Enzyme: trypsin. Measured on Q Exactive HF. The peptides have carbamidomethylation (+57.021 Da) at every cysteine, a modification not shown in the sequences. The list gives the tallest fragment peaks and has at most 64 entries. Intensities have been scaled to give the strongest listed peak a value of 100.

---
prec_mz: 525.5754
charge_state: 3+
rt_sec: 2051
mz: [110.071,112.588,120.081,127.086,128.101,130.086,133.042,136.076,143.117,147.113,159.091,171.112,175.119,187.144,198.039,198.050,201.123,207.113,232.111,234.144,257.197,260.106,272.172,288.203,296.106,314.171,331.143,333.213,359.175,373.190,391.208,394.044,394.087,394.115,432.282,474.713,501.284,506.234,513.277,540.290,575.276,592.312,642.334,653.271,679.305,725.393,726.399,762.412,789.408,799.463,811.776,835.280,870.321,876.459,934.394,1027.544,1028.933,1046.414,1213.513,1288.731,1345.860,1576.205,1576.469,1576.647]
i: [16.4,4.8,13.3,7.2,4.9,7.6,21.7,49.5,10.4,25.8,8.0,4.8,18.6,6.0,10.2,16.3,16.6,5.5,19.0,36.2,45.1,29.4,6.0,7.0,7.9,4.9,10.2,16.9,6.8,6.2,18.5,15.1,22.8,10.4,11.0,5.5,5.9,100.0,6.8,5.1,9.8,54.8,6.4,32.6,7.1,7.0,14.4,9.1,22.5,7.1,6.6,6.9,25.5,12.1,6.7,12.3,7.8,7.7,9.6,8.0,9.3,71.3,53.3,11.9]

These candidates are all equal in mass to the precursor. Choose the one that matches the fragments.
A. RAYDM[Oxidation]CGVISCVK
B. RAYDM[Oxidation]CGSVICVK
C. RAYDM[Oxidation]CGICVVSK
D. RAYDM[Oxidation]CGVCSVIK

Best fit: C
Matched b and y ions stand at 6 for A, 6 for B, 10 for C and 6 for D.

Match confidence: 0.99
What each peak is: 130.086 [y1-NH3], 133.042 [Imm-C(cam)], 136.076 [Imm-Y], 147.113 [y1], 234.144 [y2], 331.143 [internal-CGI], 333.213 [y3], 359.175 [internal-CVV], 373.190 [internal-ICV], 391.208 [b3], 432.282 [y4], 506.234 [b4], 592.312 [y5], 653.271 [b5], 762.412 [y7], 870.321 [b7]